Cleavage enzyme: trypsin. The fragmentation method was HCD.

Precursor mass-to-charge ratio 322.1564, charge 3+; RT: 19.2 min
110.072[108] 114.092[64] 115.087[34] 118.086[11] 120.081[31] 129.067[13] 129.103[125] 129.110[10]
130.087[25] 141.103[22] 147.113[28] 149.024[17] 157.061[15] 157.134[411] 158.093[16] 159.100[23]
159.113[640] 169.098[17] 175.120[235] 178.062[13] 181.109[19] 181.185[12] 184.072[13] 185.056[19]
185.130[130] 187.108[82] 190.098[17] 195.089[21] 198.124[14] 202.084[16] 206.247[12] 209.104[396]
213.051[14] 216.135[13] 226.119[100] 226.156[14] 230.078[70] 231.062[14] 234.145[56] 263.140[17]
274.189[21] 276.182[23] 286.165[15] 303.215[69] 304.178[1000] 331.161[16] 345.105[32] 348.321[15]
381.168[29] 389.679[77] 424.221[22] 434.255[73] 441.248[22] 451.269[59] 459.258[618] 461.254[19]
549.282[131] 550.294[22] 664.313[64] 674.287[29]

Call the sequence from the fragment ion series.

Since the precursor at m/z 322.1564 has charge 3+, its neutral mass is 963.447 Da.

y ions in order from the C-terminus, measured from water plus a proton (19.018):
y1 175.120: +156.102 = R
y2 303.215: +128.095 = K
y3 434.255: +131.040 = M
y4 549.282: +115.027 = D
y5 664.313: +115.031 = D
Taking the last y ion from MH+ leaves 300.14 = possibly H + Y, or N + W

These steps get as far as [300.14 Da]DDMKR, leaving the gaps open.

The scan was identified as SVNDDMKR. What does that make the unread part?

Gap 300.14 -> SVN (300.143)
Peptide mass: 963.444 Da (calculated).

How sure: 99%
Interpreted peaks:
  175.120 y1
  303.215 y2
  434.255 y3
  549.282 y4
  664.313 y5
  389.679 y6++
  187.108 b2
  158.093 y1-NH3
  381.168 y6-NH3++
  169.098 b2-H2O
  159.113 a2
  345.105 internal-NDD